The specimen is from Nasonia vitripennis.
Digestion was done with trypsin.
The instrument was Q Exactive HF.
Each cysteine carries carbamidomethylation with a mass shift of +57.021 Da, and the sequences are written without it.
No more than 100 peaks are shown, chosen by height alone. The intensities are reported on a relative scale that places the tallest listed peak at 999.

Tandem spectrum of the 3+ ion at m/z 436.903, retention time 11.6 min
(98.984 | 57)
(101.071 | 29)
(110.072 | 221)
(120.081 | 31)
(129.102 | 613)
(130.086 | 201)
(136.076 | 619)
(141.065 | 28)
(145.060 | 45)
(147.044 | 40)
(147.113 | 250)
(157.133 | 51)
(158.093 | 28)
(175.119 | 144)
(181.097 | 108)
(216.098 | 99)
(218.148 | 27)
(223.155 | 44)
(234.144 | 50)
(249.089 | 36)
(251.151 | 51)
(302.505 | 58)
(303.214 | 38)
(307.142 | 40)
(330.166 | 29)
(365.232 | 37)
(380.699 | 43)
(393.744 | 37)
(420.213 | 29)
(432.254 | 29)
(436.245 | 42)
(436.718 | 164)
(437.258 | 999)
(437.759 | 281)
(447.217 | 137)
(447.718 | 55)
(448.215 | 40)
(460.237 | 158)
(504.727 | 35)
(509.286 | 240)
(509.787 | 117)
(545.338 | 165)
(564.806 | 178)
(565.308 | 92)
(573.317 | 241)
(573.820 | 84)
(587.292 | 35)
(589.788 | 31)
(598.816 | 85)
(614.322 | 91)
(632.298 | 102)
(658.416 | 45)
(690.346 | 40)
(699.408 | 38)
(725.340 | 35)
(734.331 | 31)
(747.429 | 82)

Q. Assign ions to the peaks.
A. 175.119 [y1] | 747.429 [y6] | 509.286 [y8^2] | 573.317 [y9^2] | 330.166 [b5^2] | 447.217 [b7^2] | 158.093 [y1-NH3] | 564.806 [y9-NH3^2] | 101.071 [immonium Q] | 110.072 [immonium H] | 136.076 [immonium Y] | 447.718 [b7^2 M+1] | 448.215 [b7^2 M+2] | 509.787 [y8^2 M+1] | 565.308 [y9-NH3^2 M+1] | 573.820 [y9^2 M+1]

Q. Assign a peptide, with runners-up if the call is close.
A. YQNRPPHQIR
Probability correct: 0.98
Could also be: none in contention

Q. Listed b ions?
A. b5 and b7.

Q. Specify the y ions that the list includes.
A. y1, y6, y8 and y9.